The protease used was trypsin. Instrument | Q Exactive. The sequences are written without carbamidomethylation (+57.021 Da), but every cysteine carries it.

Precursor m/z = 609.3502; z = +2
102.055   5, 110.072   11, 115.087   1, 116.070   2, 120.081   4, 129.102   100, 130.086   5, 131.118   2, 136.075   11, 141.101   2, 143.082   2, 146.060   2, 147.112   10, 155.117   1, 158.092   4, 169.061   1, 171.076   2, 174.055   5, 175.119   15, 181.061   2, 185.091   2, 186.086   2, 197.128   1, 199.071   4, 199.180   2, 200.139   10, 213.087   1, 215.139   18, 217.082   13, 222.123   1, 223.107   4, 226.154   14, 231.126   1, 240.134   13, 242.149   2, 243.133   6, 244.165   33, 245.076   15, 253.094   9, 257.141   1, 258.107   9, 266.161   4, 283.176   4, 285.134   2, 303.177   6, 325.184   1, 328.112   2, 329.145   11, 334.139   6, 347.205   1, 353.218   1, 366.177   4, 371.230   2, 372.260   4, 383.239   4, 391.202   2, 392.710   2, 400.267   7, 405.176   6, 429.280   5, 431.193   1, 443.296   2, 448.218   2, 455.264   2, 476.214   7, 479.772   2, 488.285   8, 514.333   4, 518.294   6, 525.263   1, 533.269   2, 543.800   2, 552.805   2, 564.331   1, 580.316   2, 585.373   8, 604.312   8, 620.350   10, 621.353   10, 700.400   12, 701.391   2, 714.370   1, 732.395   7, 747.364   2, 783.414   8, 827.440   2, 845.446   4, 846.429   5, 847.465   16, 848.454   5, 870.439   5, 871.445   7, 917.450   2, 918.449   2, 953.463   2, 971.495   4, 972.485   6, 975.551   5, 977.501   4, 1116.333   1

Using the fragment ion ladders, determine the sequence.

The precursor m/z of 609.3502 at charge 2+ translates to a neutral mass of 1216.686 Da.

y series, reading in from the C-terminus, initial value water plus a proton (19.018):
y1 147.112: +128.094 = K
y2 244.165: +97.053 = P
y3 372.260: +128.095 = K
y4 443.296: +71.036 = A
y5 514.333: +71.037 = A
y6 585.373: +71.040 = A
y7 700.400: +115.027 = D
y8 847.465: +147.065 = F
y9 975.551: +128.086 = K
The gap from the last y ion to the whole peptide (MH+) is 242.14, which corresponds to a mass that would fit E + L/I, or K + N

The b ions, taken from the N-terminus, build up from a proton (1.007):
b2 243.133: +242.126 = a mass that would fit E + L/I, or K + N
b3 371.230: +128.097 = K
b4 518.294: +147.064 = F
b? 846.429: +328.135 = a gap that this step does not resolve
Beyond the last b ion, up to the whole peptide (MH+, less water): 353.25 = a gap that this step does not resolve

These singly charged ions give only part of the sequence: <242.126>KFDAAAKPK.

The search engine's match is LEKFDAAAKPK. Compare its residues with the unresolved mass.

LE accounts for the 242.126 gap (calc. 242.127).
Its calculated mass is 1216.682 Da, and the precursor gives 1216.686.

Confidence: 99%
Ion assignments: imm(E) at 102.055; imm(F) at 120.081; y(1)-H2O at 129.102; y(1)-NH3 at 130.086; y(1) at 147.112; a(2) at 215.139; y(2)-H2O at 226.154; b(2) at 243.133; y(2) at 244.165; DAA internal at 258.107; DAAA internal at 329.145; FDA internal at 334.139; b(3)-H2O at 353.218; b(3) at 371.230; y(3) at 372.260; FDAA internal at 405.176; y(4) at 443.296; y(9)-NH3(2+) at 479.772; y(9)(2+) at 488.285; y(5) at 514.333; b(4) at 518.294; y(10)-H2O(2+) at 543.800; y(10)(2+) at 552.805; y(6) at 585.373; y(7) at 700.400; b(8) at 846.429; y(8) at 847.465; y(9) at 975.551